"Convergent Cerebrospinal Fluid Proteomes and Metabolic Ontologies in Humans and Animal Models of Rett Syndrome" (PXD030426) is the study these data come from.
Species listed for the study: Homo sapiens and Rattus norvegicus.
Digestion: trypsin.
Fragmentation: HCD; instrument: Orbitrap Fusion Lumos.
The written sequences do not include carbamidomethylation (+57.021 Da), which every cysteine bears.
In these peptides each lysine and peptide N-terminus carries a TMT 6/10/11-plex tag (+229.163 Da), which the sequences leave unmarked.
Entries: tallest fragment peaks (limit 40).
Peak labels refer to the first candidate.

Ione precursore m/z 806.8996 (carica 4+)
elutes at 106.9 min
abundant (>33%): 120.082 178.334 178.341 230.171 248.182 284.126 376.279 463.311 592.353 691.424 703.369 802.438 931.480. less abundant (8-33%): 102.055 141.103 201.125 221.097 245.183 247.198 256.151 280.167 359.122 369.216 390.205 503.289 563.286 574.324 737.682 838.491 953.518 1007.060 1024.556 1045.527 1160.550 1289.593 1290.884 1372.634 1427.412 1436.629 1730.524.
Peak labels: 376.279 is y1 +K, 463.311 is y2 +S, 592.353 is y3 +E, 691.424 is y4 +V, 838.491 is y5 +F, 953.518 is y6 +D, 1024.556 is y7 +A, 390.205 is b1 +C, 503.289 is b2 +I, 574.324 is b3 +A, 703.369 is b4 +E, 802.438 is b5 +V, 931.480 is b6 +E, 1045.527 is b7 +N, 1160.550 is b8 +D, 1289.593 is b9 +E, 1436.629 is b10 +M(ox), 1372.634 is b10-64, 201.125 is internal SL, 284.126 is internal PAD, 359.122 is internal END, 369.216 is internal PSLA, 102.055 is Imm-E, 120.082 is Imm-F, 230.171 is cleaved tag
Rank 1: CIAEVENDEM(ox)PADLPSLAADFVESK, fairly high
Modified residues: oxidation on M10; Formula: C133[13C]8H224N30[15N]2O49S2; Monoisotopic mass: 3223.5670 Da; Precursor error: +0.7 ppm; Explained intensity: 70%; Observed mass: 3223.569 Da; Peptide ends: one end was not made by the enzyme; Order not fixed by the main ion series: P11-A18